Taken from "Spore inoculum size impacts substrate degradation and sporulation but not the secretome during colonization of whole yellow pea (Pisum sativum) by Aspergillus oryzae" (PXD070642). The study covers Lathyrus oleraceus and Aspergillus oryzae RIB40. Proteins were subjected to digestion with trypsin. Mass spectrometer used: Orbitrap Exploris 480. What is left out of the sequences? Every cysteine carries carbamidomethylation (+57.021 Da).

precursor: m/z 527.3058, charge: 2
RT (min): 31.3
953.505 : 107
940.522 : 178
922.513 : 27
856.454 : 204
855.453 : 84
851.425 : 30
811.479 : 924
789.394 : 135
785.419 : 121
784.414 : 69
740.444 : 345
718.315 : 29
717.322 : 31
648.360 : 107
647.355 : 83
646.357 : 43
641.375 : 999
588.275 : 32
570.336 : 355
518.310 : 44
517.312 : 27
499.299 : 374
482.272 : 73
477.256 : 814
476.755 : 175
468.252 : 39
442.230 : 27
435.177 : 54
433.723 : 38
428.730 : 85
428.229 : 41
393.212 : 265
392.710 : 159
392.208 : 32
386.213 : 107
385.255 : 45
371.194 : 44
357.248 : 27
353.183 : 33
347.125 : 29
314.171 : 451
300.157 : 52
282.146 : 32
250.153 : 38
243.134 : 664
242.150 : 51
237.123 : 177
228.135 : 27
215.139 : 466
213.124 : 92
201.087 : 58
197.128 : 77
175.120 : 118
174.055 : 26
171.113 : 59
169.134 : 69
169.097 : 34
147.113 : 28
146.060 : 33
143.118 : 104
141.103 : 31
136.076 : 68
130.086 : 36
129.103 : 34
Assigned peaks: 175.120 = y1 +R, 499.299 = y4 +PVQ, 570.336 = y5 +A, 641.375 = y6 +A, 740.444 = y7 +V, 811.479 = y8 +A, 940.522 = y9 +E, 243.134 = b2 +IE, 314.171 = b3 +A, 482.272 = y4-NH3, 922.513 = y9-H2O, 215.139 = a2, 141.103 = int. AP-CO, 143.118 = int. AV-CO, 169.097 = int. AP, 169.134 = int. PV-CO, 171.113 = int. AV, 197.128 = int. PV, 201.087 = int. EA, 228.135 = int. VQ, 242.150 = int. AVA, 282.146 = int. EAV-H2O, 300.157 = int. EAV, 371.194 = int. EAVA
Matches: {"IEAVAAPVQR": "very high, 99%"}
PTMs: none
Monoisotopic mass: 1052.5978 Da
Bond coverage: 7 of 9